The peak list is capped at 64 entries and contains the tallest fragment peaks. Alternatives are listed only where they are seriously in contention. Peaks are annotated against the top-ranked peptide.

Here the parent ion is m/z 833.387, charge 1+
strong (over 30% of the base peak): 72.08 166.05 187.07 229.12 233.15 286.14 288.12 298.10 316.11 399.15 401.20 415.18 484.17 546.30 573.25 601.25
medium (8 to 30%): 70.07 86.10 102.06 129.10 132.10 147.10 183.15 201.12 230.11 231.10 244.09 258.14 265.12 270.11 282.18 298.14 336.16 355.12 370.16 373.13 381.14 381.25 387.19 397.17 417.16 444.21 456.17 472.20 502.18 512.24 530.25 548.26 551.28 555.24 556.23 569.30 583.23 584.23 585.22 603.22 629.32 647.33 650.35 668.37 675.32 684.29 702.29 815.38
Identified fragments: y1 (132.10), y2 (233.15), y5 (548.26), y6 (647.33), b2 (187.07), b3 (286.14), b4 (415.18), b5 (472.20), b6 (601.25), b7 (702.29), y4-H2O (401.20), y5-H2O (530.25), y6-H2O (629.32), b4-H2O (397.17), b6-H2O (583.23), b7-H2O (684.29), a3 (258.14), a4 (387.19), a6 (573.25), prec-H2O (815.38), int(EV-CO) (201.12), int(EV) (229.12), int(ET) (231.10), int(GET-H2O) (270.11), int(GET) (288.12), int(EGE-H2O) (298.10), int(EGE) (316.11), int(EGET) (417.16), imm. V (72.08), imm. L/I (86.10), imm. E (102.06)
Plausible peptides:
1. GEVEGETL, 0.99
Modified residues: none
Calculated mass: 832.3814 Da
Matched intensity: 62%
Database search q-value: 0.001
Source protein: Cysteine-rich protein 2-binding protein (KAT14, Q9H8E8)
Location: 30-37
Taxon: Homo sapiens
Precursor neutral mass: 832.380 Da
Order taken from the database: G1-E2

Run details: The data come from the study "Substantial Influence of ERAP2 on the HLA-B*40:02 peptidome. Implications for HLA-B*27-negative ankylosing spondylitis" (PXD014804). Sample from Homo sapiens. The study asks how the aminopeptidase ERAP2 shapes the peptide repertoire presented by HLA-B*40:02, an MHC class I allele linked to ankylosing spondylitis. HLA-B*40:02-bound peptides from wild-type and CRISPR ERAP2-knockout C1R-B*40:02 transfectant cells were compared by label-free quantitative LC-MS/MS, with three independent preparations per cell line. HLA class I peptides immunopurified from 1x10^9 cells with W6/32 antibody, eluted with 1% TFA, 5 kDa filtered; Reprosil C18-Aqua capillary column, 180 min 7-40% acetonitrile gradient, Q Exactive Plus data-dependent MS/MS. Recorded for this sample: strain: HMy2.C1R transfected with HLA-B*40:02; material: B lymphoblastoid cells; extract: HLA class I-bound peptides (W6/32 immunoaffinity, acid elution). Protease digestion: not performed. Spectra were acquired by HCD fragmentation.